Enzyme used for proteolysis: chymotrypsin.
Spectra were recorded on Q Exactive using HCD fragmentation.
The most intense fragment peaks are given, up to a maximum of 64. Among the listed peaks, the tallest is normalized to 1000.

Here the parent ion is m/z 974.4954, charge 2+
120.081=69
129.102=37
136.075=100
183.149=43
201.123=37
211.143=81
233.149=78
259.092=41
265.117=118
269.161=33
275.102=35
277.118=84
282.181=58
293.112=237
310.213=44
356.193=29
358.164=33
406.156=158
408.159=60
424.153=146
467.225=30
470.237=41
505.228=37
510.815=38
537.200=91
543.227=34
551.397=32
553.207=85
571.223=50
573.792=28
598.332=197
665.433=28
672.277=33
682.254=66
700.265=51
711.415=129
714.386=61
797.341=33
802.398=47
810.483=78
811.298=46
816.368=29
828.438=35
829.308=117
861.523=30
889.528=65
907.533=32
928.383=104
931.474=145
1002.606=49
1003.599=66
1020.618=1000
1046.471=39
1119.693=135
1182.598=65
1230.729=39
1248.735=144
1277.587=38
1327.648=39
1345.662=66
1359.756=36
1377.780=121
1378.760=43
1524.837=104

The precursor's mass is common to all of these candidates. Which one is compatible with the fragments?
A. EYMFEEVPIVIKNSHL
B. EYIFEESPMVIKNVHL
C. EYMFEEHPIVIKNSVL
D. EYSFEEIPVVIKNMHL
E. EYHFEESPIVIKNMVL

Result: A, EYMFEEVPIVIKNSHL. Matched b and y ions per candidate: 19 for A, 3 for B, 10 for C, 3 for D and 2 for E.

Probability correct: 0.99
Peaks accounted for: y2 = 269.161, y3 = 356.193, y4 = 470.237, y5 = 598.332, y6 = 711.415, y7 = 810.483, y9 = 1020.618, y9++ = 510.815, y10 = 1119.693, y11 = 1248.735, y12 = 1377.780, y13 = 1524.837, y14++ = 828.438, b2 = 293.112, b3 = 424.153, b4 = 571.223, b5 = 700.265, b6 = 829.308, b7 = 928.383, y9-H2O = 1002.606, y9-NH3 = 1003.599, y11-H2O = 1230.729, y12-H2O = 1359.756, b2-H2O = 275.102, b4-H2O = 553.207, b5-H2O = 682.254, b6-H2O = 811.298, a2 = 265.117, a4 = 543.227, internal PI-CO = 183.149, internal PI = 211.143, internal EE = 259.092, internal FE = 277.118, internal VPI = 310.213, internal EEV = 358.164, internal MFE = 408.159, internal FEEV = 505.228, internal MFEE = 537.200, internal PIVIKN = 665.433, immonium F = 120.081, immonium Y = 136.075